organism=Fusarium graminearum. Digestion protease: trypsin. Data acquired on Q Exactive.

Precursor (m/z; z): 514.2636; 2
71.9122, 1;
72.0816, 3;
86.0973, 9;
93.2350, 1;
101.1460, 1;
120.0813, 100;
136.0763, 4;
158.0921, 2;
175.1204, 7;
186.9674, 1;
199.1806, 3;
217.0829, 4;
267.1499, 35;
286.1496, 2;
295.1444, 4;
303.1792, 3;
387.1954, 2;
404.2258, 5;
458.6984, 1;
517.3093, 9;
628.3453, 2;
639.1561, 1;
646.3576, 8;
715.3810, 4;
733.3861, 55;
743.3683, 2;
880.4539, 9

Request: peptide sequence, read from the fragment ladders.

Precursor (2+) at m/z 514.2636: neutral mass 1026.513 Da.

y ladder (C-terminus first), start = water + proton (19.018):
y1 175.1204: +156.1026 = R
y2 303.1792: +128.0588 = Q
y3 404.2258: +101.0466 = T
y4 517.3093: +113.0835 = L/I
y5 646.3576: +129.0483 = E
y6 733.3861: +87.0285 = S
y7 880.4539: +147.0678 = F
Going from the last y ion to the whole peptide (MH+): 147.07 = F

The assignment is FFSELTQR, and calculation gives its mass as 1026.513 Da. Telling L from I takes more than these masses.

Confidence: 99%
What each peak is:
- imm L/I, 86.0973
- imm F, 120.0813
- y1-17, 158.0921
- y1, 175.1204
- internal SE, 217.0829
- a2, 267.1499
- y2-17, 286.1496
- b2, 295.1444
- y2, 303.1792
- y3-17, 387.1954
- y3, 404.2258
- y4, 517.3093
- y5-18, 628.3453
- y5, 646.3576
- y6-18, 715.3810
- y6, 733.3861
- y7, 880.4539